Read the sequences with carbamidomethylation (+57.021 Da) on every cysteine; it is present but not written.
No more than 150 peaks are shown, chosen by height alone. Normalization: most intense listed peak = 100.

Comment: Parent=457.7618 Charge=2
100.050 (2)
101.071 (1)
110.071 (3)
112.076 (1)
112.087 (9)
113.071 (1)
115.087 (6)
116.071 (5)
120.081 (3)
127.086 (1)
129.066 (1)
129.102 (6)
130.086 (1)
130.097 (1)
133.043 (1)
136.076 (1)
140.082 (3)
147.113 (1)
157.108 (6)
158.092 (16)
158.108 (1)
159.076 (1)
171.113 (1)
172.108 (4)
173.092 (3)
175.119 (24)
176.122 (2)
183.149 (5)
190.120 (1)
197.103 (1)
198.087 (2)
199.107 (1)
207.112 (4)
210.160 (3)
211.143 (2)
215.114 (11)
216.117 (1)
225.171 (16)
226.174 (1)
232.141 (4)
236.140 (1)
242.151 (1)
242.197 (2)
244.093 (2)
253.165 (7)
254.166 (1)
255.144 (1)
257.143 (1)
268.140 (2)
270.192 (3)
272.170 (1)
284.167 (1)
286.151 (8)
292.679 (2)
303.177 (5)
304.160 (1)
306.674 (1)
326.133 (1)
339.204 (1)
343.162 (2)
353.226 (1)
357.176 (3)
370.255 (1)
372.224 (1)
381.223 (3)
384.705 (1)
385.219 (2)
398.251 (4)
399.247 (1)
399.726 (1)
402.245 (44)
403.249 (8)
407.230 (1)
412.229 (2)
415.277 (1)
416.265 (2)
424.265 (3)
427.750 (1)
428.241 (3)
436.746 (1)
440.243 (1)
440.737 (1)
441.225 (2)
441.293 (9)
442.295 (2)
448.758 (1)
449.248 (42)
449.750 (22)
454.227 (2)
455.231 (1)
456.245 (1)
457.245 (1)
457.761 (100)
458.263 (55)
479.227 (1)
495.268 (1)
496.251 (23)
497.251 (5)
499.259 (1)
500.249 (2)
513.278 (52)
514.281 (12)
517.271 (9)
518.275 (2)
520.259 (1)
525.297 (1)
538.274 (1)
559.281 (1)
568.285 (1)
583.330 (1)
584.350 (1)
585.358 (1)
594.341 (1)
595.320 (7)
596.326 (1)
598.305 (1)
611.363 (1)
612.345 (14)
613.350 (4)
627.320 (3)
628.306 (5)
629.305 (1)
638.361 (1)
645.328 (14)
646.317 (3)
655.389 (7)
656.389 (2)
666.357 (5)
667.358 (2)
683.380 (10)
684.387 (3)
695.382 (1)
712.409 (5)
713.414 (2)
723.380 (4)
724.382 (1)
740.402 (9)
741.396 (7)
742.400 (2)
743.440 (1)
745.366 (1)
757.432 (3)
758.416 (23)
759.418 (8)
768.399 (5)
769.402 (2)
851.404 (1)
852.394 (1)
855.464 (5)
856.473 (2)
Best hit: RLQDVAGR
ID confidence: 0.99
Could also be: none
Elemental formula: C37H67N15O12
Theoretical neutral mass: 913.5094 Da
Precursor mass error: -0.3 ppm
Bond coverage: 7 of 7
Observed mass: 913.509 Da
Ion assignments: y1 175.12, y2 232.14, y3 303.18, y4 402.25, y5 517.27, y6 645.33, y7 758.42, b2 270.19, b3 398.25, b4 513.28, b4^2+ 257.14, b5 612.35, b5^2+ 306.67, b6 683.38, b7 740.40, y1-H2O 157.11, y1-NH3 158.09, y2-NH3 215.11, y3-NH3 286.15, y4-NH3 385.22, y5-H2O 499.26, y5-NH3 500.25, y6-H2O 627.32, y6-NH3 628.31, b2-NH3 253.17, b3-NH3 381.22, b4-H2O 495.27, b4-NH3 496.25, b5-H2O 594.34, b5-NH3 595.32, b6-NH3 666.36, b7-NH3 723.38, a2 242.20, a3 370.26, a5 584.35, a6 655.39, a7 712.41, precursor-H2O^2+ 448.76, precursor-NH3^2+ 449.25, precursor^2+ 457.76, AG internal 129.07, VA internal 171.11, LQ internal 242.15, QD internal 244.09, QDV internal 343.16, LQD internal 357.18, LQDV internal 456.25, Q immonium 101.07, R-NH3 immonium 112.09, y1 isotope 176.12, y2-NH3 isotope 216.12, y4 isotope 403.25, precursor-NH3^2+ isotope 449.75, precursor^2+ isotope 458.26, b4-NH3 isotope 497.25, b4 isotope 514.28, y5 isotope 518.28, b5-NH3 isotope 596.33, b5 isotope 613.35, y6-NH3 isotope 629.31, a6 isotope 656.39, b6-NH3 isotope 667.36, b6 isotope 684.39, a7 isotope 713.41, b7-NH3 isotope 724.38, y7 isotope 759.42

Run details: The sample: run type: standard. Fragmentation mode: HCD. Source: synthetic peptides.